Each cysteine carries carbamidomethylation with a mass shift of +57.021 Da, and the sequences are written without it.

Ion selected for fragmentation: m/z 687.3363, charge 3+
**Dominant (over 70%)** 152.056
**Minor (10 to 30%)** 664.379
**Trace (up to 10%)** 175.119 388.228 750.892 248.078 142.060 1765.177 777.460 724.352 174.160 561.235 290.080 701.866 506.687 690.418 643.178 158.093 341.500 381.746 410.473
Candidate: LECGTPPPAACELYIVNR (good, 90%)
Mods: only the fixed ones
Chemical formula: C89H142N24O28S2
Error: +0.2 ppm
Bond coverage: 6 of 17
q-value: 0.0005
Source protein: RNA cytidine acetyltransferase (nath-10, O01757)
Residues: 488-505
Protein's organism: Caenorhabditis elegans
Observed mass: 2058.987 Da
Fragment annotation: y1-NH3 = 158.093, y1 = 175.119, y3 = 388.228, b5 = 561.235, y5 = 664.379, y12(2+) = 701.866, y6 = 777.460

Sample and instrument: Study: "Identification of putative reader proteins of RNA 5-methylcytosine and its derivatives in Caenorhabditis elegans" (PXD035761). The sample was obtained from Caenorhabditis elegans. Sample conditions: material: whole worm lysate, RNA bait pulldown; time: gravid adult; medium: NGM plates with E. coli HB101. Protein digestion was performed with trypsin. Acquisition instrument: Q Exactive. Multiply charged fragments may be listed at their singly charged m/z, since the data were charge-deconvoluted.